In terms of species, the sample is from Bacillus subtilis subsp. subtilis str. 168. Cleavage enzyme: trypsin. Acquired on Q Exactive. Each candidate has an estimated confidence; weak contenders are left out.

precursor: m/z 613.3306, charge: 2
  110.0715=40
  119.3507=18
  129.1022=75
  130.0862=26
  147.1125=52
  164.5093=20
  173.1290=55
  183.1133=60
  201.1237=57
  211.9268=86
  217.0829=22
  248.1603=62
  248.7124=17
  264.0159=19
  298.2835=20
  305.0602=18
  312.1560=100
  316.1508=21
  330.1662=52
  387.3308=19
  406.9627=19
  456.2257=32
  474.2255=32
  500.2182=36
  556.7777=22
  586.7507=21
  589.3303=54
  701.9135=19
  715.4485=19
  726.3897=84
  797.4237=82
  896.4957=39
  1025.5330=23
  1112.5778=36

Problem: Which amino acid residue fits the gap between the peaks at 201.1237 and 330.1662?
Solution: The two peaks differ by 129.0425; this matches glutamate (E), residue mass 129.0426.

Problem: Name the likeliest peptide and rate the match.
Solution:
  ISEVAHNVQTK, 99%

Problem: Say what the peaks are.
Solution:
immonium H	110.0715
y1-18	129.1022
y1-17	130.0862
y1	147.1125
a2	173.1290
b2-18	183.1133
b2	201.1237
int SE	217.0829
y2	248.1603
b3-18	312.1560
int SEV	316.1508
b3	330.1662
y5	589.3303
y6	726.3897
y7	797.4237
y8	896.4957
y9	1025.5330
y10	1112.5778

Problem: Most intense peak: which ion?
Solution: Identity of m/z 312.1560: b3-18 - the first 3 residues (ISE), charge 1+ after loss of water.

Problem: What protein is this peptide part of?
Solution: Uncharacterized protein YloU (yloU, O34318), residues 82 to 92.

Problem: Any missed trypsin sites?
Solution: None.